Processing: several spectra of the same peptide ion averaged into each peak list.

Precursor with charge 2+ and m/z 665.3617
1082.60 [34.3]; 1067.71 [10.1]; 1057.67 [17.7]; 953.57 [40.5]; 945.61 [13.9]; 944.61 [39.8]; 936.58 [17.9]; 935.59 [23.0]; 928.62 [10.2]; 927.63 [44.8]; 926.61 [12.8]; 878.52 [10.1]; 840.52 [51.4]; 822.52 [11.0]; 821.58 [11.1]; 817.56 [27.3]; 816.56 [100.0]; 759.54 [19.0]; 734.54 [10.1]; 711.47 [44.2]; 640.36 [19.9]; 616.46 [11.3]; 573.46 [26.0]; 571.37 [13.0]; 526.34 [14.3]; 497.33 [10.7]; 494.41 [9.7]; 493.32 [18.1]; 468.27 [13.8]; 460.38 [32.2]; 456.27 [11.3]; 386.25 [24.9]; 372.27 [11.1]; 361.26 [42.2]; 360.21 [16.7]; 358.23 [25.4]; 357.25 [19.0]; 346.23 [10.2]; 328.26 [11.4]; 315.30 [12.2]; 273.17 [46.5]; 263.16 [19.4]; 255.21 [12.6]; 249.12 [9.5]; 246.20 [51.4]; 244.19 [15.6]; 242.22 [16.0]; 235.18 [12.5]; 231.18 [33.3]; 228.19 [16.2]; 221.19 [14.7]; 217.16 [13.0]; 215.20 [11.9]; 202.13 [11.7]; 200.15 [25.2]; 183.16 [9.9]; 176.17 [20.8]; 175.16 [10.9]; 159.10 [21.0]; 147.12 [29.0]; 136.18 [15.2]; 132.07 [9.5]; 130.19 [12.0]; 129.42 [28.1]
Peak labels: {"147.12": "y1+", "246.20": "y2+", "361.26": "y3+", "460.38": "y4+", "573.46": "y5+", "759.54": "y6+", "816.56": "y7+", "944.61": "y8+", "1057.67": "y9+", "273.17": "b3+", "386.25": "b4+", "571.37": "b6+", "228.19": "y2-H2O+", "255.21": "b3-H2O+", "497.33": "b5-NH3+", "358.23": "a4+", "817.56": "y7+ isotope", "945.61": "y8+ isotope"}
First choice: ASNLQGWLVDVK - near certain
Modified residues: none | Molecular formula: C60H96N16O18 | Calculated monoisotopic mass: 1328.7089 Da | Intensity explained: 40% | Stretches of unproven order: A1-N3

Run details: The sample originates from Zea mays. The experiment used HCD for fragmentation. Expect fragment mass errors of up to 0.5 m/z.